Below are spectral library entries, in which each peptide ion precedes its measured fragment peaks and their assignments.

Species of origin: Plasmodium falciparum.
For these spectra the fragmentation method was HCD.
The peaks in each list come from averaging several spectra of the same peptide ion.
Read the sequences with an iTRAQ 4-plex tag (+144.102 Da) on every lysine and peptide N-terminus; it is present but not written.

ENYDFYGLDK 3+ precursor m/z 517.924
102.06 22 immonium E
104.05 4
110.07 7
129.10 5
130.05 10
136.08 100 immonium Y
143.10 4
143.11 5
143.12 11
145.11 19 intact tag
147.11 3
149.05 3
167.06 5
175.12 10
179.05 5
197.13 4
213.09 5
215.14 5
228.18 4
230.20 4
243.14 4
246.16 3 a1
255.15 4
256.19 6
258.20 12
263.14 13
274.15 7 b1
281.05 4
289.21 3
291.22 97 y1
299.06 17
331.18 4
344.98 5
371.28 8
378.25 6
388.20 9 b2
402.25 6
404.30 12
406.24 32 y2
415.04 4
422.26 6
430.24 6
438.29 5
444.26 4
458.31 4
487.27 6
513.28 6
523.27 7 a3
531.29 3
551.26 10 b3
574.35 10
576.35 33 y4
593.31 4
600.35 4
609.29 5
616.31 8
635.29 3
644.38 23
666.29 59 b4
722.35 8
729.39 4
739.42 4 y5
785.36 6 a5
813.36 14 b5
Probability correct: 0.99

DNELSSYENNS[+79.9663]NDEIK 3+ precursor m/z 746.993
102.06 13 immonium E
110.07 9
129.10 5
136.08 72 immonium Y
145.11 10 intact tag
184.07 8
185.06 4
202.08 4 internal-ND-CO
212.07 7
216.10 4 internal-NE-CO
223.11 10 internal-SY-CO
226.08 7 internal-NE-H2O
228.18 4
229.09 7 internal-NN
230.08 7 internal-ND
244.09 7 internal-NE
245.08 4 internal-DE
251.10 4 internal-SY
260.14 8 b1
265.12 4 internal-YE-CO
281.09 4
282.07 4
291.22 100 y1
293.11 6 internal-YE
298.12 5
299.10 6
301.20 4
323.10 4
343.17 4
374.18 10 b2
404.30 46 y2
405.26 7
473.25 4 y7-H3PO4 2+
475.23 11 a3
503.22 65 b3
513.24 4
515.33 22 y3-H2O
533.34 24 y3
586.31 5
588.32 9 a4
616.31 55 b4
633.30 4
648.37 15 y4
652.27 6
685.33 24 b5-H2O
699.40 4
703.34 25 b5
754.35 21
762.42 10 y5
772.36 37 b6-H2O
790.37 17 b6
813.44 4
828.39 6
831.44 12 y6-H3PO4
894.40 4
925.45 5 a7
928.46 4
935.43 13 b7-H2O
945.48 8 y7-H3PO4
953.44 4 b7
1042.50 5
1059.53 6 y8-H3PO4
1082.48 10 b8
1171.54 4
Probability correct: 0.99

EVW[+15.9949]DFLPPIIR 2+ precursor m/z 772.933
110.07 46
129.10 11
133.04 9
136.08 17
145.11 64 intact tag
163.09 10
175.09 10
175.12 42 y1
183.15 16
186.09 24
191.08 10
199.18 12
201.12 15
211.14 14
216.10 9
216.18 13
227.17 10
228.18 12
230.08 10
244.18 16
246.16 38 a1
248.07 10
253.09 20
274.15 76 b1
291.21 100
299.17 15
308.20 19 internal-LPP
318.11 9
328.70 14
331.12 12
331.21 17
345.22 10 a2
348.24 11
366.18 12
373.22 34 b2
387.71 12
388.27 10
404.30 92
416.30 12
421.28 14 internal-LPPI
426.28 9
444.29 25
498.34 10 y4
519.33 38
527.33 14
535.36 17
545.34 13
578.36 37 y5-NH3
595.39 57 y5
613.24 13
656.38 36
659.38 14
690.32 43 b4
708.47 13 y6
837.39 12 b5
855.54 40 y7
887.50 13
944.52 13
970.57 19 y8
1016.53 11
1072.57 11
1172.64 16 y9
1271.71 10 y10
1400.75 10
Probability correct: 0.99

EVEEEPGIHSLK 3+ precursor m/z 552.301
110.07 29 immonium H
136.08 18
145.11 27 intact tag
155.08 7 internal-PG
158.09 6
175.12 18
183.11 5 internal-SL-H2O
197.13 3
201.12 4 internal-SL
215.14 6
225.10 5 internal-HS
228.18 8
241.08 4
246.16 9 a1
246.19 6
251.15 4 internal-IH
259.15 15
274.15 15 b1
274.19 5 y1-NH3
289.21 6
291.22 100 y1
301.20 9
305.69 9 y4-H2O 2+
323.69 5
372.24 4
373.22 10 b2
388.27 7
390.28 6
402.25 10
404.30 52 y2
416.23 3
420.26 8
439.27 7 y7-H2O 2+
448.28 27 y7 2+
454.28 8
473.32 6 y3-H2O
489.33 3
491.33 81 y3
501.32 11
502.26 24 b3
503.80 4 y8-H2O 2+
517.38 3
546.30 7 precursor-H2O 3+
603.31 3 a4
610.38 6 y4-H2O
628.39 32 y4
631.31 35 b4
732.35 5 a5
742.34 4 b5-H2O
760.35 42 b5
798.50 5 y6
857.40 4 b6
895.55 8 y7
914.42 20 b7
958.55 10
960.49 8
Probability correct: 0.99